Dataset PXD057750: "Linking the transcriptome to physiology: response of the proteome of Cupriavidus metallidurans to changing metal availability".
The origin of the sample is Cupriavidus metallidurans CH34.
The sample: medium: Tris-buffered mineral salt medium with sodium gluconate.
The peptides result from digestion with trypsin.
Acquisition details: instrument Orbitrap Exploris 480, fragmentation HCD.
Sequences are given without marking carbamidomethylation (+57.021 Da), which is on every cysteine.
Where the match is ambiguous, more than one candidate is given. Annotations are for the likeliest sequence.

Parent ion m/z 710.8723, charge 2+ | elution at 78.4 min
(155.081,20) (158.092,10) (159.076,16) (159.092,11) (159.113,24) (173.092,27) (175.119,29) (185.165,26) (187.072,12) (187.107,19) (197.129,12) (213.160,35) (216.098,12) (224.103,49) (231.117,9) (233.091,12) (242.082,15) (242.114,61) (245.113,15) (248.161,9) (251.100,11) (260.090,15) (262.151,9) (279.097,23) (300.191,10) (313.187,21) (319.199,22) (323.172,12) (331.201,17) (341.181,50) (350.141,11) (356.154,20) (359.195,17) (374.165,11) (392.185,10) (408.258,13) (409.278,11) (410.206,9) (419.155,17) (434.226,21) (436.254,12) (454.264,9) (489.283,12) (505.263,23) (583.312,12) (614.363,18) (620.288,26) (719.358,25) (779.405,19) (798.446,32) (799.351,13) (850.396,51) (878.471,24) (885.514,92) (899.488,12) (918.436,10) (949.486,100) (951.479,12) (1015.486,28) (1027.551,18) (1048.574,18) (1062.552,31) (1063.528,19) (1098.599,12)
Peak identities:
- y2+ +TK, 248.161
- y3+ +A, 319.199
- y4+ +D, 434.226
- y5+ +A, 505.263
- y6+ +D, 620.288
- y7+ +V, 719.358
- y8+ +M, 850.396
- y10+ +IV, 1062.552
- b2+ +AT, 173.092
- b4+ +SV, 359.195
- b2-H2O+, 155.081
- b3-H2O+, 242.114
- b4-H2O+, 341.181
- b5-H2O+, 454.264
- a4+, 331.201
- SVI internal, 300.191
Interpretation: ATSVIVMVDADATK
Certainty: firm, 99%
Other contenders: n/a
Modified residues: none | Elemental formula: C60H105N15O22S | Theoretical neutral mass: 1419.7279 Da | Explained intensity: 30% | From protein: Molybdenum-pterin binding domain (Dual function transport/regulation) (mopI, Q1LCZ6) | Observed mass: 1419.730 Da